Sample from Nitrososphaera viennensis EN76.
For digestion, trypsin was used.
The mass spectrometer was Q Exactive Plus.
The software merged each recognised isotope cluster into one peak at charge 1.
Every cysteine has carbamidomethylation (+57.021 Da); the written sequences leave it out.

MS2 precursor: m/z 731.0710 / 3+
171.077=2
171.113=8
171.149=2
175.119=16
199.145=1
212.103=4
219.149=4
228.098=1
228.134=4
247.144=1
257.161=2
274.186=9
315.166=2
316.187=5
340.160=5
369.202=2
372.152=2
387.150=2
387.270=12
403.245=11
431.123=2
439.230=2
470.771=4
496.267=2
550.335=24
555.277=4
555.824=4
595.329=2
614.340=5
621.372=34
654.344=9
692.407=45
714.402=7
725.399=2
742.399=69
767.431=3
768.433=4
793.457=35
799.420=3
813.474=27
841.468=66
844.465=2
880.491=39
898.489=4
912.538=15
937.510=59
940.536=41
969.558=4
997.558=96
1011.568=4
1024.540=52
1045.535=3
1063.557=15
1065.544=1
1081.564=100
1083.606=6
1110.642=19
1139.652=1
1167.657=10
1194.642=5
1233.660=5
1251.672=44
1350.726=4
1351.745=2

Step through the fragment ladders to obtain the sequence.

Precursor (3+) at m/z 731.0710: neutral mass 2190.191 Da.

Here is the y series, read from the C-terminus and starting from water plus a proton (19.018):
y1 175.119: +156.101 = R
y2 274.186: +99.067 = V
y3 387.270: +113.084 = L/I
y4 550.335: +163.065 = Y
y5 621.372: +71.037 = A
y6 692.407: +71.035 = A
y7 793.457: +101.050 = T
y8 880.491: +87.034 = S
y9 937.510: +57.019 = G
y10 1024.540: +87.030 = S
y11 1081.564: +57.024 = G
y12 1194.642: +113.078 = L/I
y13 1251.672: +57.030 = G
y14 1350.726: +99.054 = V
Mass difference, last y ion to MH+: 840.47 = residues not identified by this step

b ions, from the N-terminus, starting at a proton (1.007):
b2 247.144: +246.137 = a gap, perhaps F + V
b3 403.245: +156.101 = R
b5 614.340: +211.095 = a gap, perhaps N + P
b6 742.399: +128.059 = Q
b7 841.468: +99.069 = V
b8 940.536: +99.068 = V
b9 997.558: +57.022 = G
b10 1110.642: +113.084 = L/I
b11 1167.657: +57.015 = G

What the steps support is [246.137]R[211.095]QVVGLGSGSTAAYLVR; they leave the rest open. L = Leu or Ile.

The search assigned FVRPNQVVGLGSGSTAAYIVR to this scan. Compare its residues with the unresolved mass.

FV accounts for the 246.137 gap (calc. 246.137).
PN accounts for the 211.095 gap (calc. 211.096).
Its calculated mass is 2190.191 Da, and the precursor gives 2190.191.

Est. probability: 0.99
Peak identities: {"171.113": "internal-GL", "171.149": "internal-VV-CO", "175.119": "y1", "199.145": "internal-VV", "212.103": "internal-PN", "219.149": "a2", "228.134": "internal-QV", "247.144": "b2", "257.161": "y2-NH3", "274.186": "y2", "315.166": "internal-GLGS", "340.160": "internal-PNQ", "387.270": "y3", "403.245": "b3", "439.230": "internal-PNQV", "470.771": "b8^2+", "550.335": "y4", "555.824": "b10^2+", "614.340": "b5", "621.372": "y5", "692.407": "y6", "714.402": "a6", "742.399": "b6", "793.457": "y7", "813.474": "a7", "841.468": "b7", "880.491": "y8", "912.538": "a8", "937.510": "y9", "940.536": "b8", "969.558": "a9", "997.558": "b9", "1024.540": "y10", "1063.557": "y11-H2O", "1081.564": "y11", "1110.642": "b10", "1167.657": "b11", "1194.642": "y12", "1233.660": "y13-H2O", "1251.672": "y13", "1350.726": "y14"}